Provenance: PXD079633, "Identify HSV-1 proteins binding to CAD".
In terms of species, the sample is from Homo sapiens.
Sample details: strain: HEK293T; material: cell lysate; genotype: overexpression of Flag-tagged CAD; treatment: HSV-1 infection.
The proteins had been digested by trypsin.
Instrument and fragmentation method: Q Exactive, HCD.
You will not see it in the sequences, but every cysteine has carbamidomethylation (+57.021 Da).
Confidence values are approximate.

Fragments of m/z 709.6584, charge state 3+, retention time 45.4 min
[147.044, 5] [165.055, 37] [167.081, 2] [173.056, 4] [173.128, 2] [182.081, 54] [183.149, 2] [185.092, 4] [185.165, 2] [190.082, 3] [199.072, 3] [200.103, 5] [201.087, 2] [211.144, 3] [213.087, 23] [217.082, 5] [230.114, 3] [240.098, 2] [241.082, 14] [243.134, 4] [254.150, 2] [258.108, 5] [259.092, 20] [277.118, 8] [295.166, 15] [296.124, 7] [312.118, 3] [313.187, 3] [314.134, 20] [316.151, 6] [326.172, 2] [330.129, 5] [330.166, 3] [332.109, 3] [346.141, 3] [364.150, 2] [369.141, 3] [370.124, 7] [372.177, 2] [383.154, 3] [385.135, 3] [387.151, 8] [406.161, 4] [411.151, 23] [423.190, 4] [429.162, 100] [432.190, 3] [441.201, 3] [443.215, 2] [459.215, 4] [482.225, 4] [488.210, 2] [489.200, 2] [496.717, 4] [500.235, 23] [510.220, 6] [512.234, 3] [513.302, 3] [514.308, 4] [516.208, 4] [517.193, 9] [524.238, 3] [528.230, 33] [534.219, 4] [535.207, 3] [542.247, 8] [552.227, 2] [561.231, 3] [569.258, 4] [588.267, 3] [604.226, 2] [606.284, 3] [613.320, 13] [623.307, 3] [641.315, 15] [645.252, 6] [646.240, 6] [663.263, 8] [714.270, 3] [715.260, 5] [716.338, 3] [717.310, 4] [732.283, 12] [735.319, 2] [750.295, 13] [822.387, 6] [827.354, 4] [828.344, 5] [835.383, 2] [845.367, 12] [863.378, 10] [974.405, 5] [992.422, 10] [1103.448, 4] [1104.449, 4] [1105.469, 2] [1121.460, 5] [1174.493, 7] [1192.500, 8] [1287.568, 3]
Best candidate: QEEFESIEEALPDTDVLY [firm, 99%]
Calculated mass: 2125.9579 Da | Precursor error: -2.1 ppm | Bond coverage: 12 of 17 | From protein: Multifunctional protein CAD (CAD, P27708) | Species: Homo sapiens | Measured neutral mass: 2125.953 Da | Specificity: one end was not made by the enzyme
Annotation: {"182.081": "y1", "230.114": "a2", "240.098": "b2-H2O", "241.082": "b2-NH3", "258.108": "b2", "295.166": "y2", "296.124": "PDT-H2O internal", "312.118": "EEA-H2O internal", "314.134": "PDT internal", "316.151": "TDV internal", "326.172": "LPD internal", "330.129": "EEA internal", "330.166": "ESI internal", "332.109": "DTD internal", "346.141": "FES-H2O internal", "364.150": "FES internal", "369.141": "b3-H2O", "370.124": "b3-NH3", "372.177": "IEE internal", "387.151": "b3", "406.161": "EEF internal", "429.162": "PDTD internal", "443.215": "IEEA internal", "516.208": "b4-H2O", "517.193": "b4-NH3", "528.230": "PDTDV internal", "534.219": "b4", "535.207": "EEFE internal", "641.315": "PDTDVL internal", "645.252": "b5-H2O", "646.240": "b5-NH3", "663.263": "b5", "732.283": "b6-H2O", "750.295": "b6", "822.387": "y7", "835.383": "a7", "845.367": "b7-H2O", "863.378": "b7", "974.405": "b8-H2O", "992.422": "b8", "1103.448": "b9-H2O", "1104.449": "b9-H2O M+1", "1121.460": "b9", "1174.493": "b10-H2O", "1192.500": "b10", "1287.568": "b11-H2O"}